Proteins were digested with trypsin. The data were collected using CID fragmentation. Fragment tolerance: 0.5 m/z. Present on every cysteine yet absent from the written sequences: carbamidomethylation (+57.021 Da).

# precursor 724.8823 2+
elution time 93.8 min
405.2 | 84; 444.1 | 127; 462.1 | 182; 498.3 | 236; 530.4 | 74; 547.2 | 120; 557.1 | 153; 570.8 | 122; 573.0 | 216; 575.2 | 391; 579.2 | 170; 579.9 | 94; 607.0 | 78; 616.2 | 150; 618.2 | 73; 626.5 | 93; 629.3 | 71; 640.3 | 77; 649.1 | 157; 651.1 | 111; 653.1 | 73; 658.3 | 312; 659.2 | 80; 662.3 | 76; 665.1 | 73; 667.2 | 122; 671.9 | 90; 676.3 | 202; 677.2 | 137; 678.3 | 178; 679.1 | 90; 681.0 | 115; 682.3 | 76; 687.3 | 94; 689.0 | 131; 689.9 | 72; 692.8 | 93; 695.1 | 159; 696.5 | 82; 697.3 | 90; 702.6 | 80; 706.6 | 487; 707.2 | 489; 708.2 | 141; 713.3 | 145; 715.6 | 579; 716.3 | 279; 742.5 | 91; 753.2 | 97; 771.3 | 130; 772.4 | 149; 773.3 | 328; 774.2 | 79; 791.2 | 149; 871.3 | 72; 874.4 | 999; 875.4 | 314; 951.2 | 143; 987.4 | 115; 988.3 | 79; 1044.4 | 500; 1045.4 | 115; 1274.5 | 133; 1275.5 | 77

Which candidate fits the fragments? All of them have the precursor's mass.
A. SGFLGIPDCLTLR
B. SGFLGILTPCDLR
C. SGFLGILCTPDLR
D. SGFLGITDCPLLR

SGFLGITDCPLLR, listed as D.

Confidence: 0.99
Peak identities: 498.3: y4 | 658.3: y5 +C | 773.3: y6 +D | 874.4: y7 +T | 987.4: y8 +I | 1044.4: y9 +G | 579.2: y10²⁺ +L | 405.2: b4 | 462.1: b5 +G | 575.2: b6 +I | 676.3: b7 +T | 791.2: b8 +D | 951.2: b9 +C | 1274.5: b12 +PLL | 640.3: y5-H2O | 444.1: b5-H2O | 557.1: b6-H2O | 547.2: a6 | 715.6: precursor-H2O²⁺ | 659.2: y5+i | 774.2: y6+i | 875.4: y7+i | 988.3: y8+i | 1045.4: y9+i | 1275.5: b12+i